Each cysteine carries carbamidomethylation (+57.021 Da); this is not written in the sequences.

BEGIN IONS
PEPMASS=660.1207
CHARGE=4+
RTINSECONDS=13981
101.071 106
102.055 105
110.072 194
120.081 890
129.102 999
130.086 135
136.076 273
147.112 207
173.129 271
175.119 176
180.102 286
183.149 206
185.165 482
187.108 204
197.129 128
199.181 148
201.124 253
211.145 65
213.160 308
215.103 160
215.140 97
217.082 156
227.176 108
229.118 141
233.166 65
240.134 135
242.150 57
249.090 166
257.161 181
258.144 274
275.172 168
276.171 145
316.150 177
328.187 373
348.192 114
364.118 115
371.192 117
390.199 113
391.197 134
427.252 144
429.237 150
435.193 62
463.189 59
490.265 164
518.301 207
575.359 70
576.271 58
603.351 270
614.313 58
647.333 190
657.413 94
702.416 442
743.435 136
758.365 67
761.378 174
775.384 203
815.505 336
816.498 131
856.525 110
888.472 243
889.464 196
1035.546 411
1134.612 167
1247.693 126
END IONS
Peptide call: FKDVLVLLM[Oxidation]TDVLVFLQEKDQK (99%)
Elemental formula: C122H201N27O35S
Precursor error: +1.4 ppm
Backbone bonds with an ion: 16 of 21
Protein match: Rho guanine nucleotide exchange factor 2 (ARHGEF2, Q92974)
Protein positions: 488-509
Protein's organism: Homo sapiens
Measured neutral mass: 2636.454 Da
Residues the ladder does not order: F1-K2, L8-V12
Fragment ions:
129.102 y1-H2O
120.081 immonium F
702.416 b6
1035.546 y8
328.187 internal-DVL
815.505 b7
258.144 y2-NH3
603.351 b5
888.472 y7
147.112 y1
518.301 y4
775.384 y6
647.333 y5
257.161 y2-H2O
316.150 internal-TDV
275.172 y2
1134.612 y9
490.265 b4
429.237 internal-TDVL
276.171 b2
427.252 internal-DVLV
743.435 b13-H2O(2+)
130.086 y1-NH3
391.197 b3
1247.693 y10
371.192 internal-LQE
364.118 internal-M[Oxidation]TD
390.199 y3
101.071 immonium Q
102.055 immonium E
758.365 y6-NH3

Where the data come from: Sampled organism(s): Homo sapiens. Experimental condition: material: primary fibroblasts; treatment: untreated control; extract: cytoplasmic fraction; method: LC-MS/MS data-dependent, Q Exactive, label-free. The proteins underwent trypsin digestion. The technique used to fragment the peptides was HCD.